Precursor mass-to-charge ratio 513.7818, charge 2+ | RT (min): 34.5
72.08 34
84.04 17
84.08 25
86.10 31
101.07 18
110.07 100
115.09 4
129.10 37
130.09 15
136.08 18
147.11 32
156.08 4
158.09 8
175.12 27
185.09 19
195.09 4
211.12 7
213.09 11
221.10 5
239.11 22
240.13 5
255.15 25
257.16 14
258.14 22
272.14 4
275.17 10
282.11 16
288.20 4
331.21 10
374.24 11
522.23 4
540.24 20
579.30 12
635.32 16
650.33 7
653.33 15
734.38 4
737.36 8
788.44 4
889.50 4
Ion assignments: {"72.08": "Imm-V", "84.04": "Imm-E-H2O", "84.08": "Imm-K-NH3", "86.10": "Imm-L/I", "101.07": "Imm-Q", "110.07": "Imm-H", "129.10": "y1-H2O", "130.09": "y1-NH3", "147.11": "y1", "211.12": "a2", "221.10": "b2-H2O", "239.11": "b2", "257.16": "y2-H2O", "258.14": "y2-NH3", "275.17": "y2", "374.24": "y3", "522.23": "b5-H2O", "540.24": "b5", "635.32": "b6-H2O", "653.33": "b6", "734.38": "b7-H2O", "889.50": "y8"}
Best match: HTTEAIVQK
Confidence: 0.99
Monoisotopic mass: 1025.5506 Da; Error: -1.5 ppm; Intensity explained: 71%; Bond coverage: 6 of 8; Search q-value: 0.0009; Neutral mass: 1025.549 Da; Order not fixed by the main ion series: T3-A5

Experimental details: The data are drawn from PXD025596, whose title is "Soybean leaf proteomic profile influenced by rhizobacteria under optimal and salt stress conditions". The sample was prepared from Glycine max. The sample was digested using trypsin. Instrument for these spectra: Q Exactive HF.